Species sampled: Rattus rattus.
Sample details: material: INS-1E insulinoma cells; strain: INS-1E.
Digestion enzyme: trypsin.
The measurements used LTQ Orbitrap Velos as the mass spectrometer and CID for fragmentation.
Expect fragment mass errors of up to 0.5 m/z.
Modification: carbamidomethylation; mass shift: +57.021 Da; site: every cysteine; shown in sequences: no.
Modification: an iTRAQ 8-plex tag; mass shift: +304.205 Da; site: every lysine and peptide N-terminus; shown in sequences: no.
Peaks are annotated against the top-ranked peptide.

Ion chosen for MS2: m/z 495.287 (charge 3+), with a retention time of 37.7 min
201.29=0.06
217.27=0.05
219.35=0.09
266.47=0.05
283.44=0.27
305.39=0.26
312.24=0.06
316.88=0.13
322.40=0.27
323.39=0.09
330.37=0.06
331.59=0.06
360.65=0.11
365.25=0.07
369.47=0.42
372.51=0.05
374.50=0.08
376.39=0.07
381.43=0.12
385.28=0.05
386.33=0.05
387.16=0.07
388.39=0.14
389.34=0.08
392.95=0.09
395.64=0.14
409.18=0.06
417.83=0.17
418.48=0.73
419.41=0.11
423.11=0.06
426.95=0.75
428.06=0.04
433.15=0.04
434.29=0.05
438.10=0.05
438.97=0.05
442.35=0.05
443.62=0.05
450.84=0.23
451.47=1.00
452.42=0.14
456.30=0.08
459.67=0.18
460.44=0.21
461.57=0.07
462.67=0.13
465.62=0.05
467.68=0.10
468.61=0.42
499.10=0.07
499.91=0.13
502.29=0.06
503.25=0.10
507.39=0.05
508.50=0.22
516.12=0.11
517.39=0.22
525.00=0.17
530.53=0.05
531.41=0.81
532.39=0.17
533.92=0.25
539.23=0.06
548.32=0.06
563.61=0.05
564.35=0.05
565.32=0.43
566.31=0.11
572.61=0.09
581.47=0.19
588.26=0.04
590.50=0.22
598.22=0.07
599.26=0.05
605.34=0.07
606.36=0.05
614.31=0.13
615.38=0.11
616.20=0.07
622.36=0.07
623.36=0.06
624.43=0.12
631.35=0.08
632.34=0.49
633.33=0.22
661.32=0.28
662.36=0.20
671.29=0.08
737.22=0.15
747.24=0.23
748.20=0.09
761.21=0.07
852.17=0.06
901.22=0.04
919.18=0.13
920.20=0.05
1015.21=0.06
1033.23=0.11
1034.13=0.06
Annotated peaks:
m/z 565.32: y2 +NK
m/z 622.36: y3 +G
m/z 737.22: y4 +D
m/z 369.47: y4++
m/z 426.95: y5++ +D
m/z 533.92: y7++ +LT
m/z 418.48: b1 +L
m/z 531.41: b2 +L
m/z 632.34: b3 +T
m/z 747.24: b4 +D
m/z 460.44: b6++ +DG
m/z 517.39: b7++ +N
m/z 614.31: b3-H2O
m/z 503.25: a2
m/z 451.47: y1 or b6-H2O++
m/z 419.41: b1 13C
m/z 532.39: b2 13C
m/z 566.31: y2 13C
m/z 633.33: b3 13C
m/z 748.20: b4 13C
Match: LLTDDGNK
ID confidence: probable
Calculated mass: 1482.8503 Da | From protein: 26S proteasome non-ATPase regulatory subunit 2 (Psmd2, Q4FZT9) | Residues: 390-397 | Observed mass: 1482.839 Da | Order not shown by the fragments: none